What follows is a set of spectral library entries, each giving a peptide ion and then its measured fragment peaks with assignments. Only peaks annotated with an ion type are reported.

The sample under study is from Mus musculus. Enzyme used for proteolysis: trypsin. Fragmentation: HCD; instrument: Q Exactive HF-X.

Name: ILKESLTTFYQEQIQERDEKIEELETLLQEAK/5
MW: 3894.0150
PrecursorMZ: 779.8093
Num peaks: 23
292.129 25 int YQ
329.184 14 y3-H2O
347.192 20 y3
434.760 23 b8-H2O^2
475.251 40 y4
484.314 14 b4
571.349 13 b5
587.328 12 y10^2
588.336 77 y5
684.436 23 b6
701.422 41 y6
802.467 75 y7
857.779 57 y21^3
900.465 79 y22^3
954.814 100 y23^3
1003.834 34 y24^3
1033.597 50 b9
1044.600 41 y9
1173.635 35 y10
1221.648 15 y20^2
1286.164 17 y21^2
1302.686 48 y11
1415.772 22 y12
ID confidence: 0.99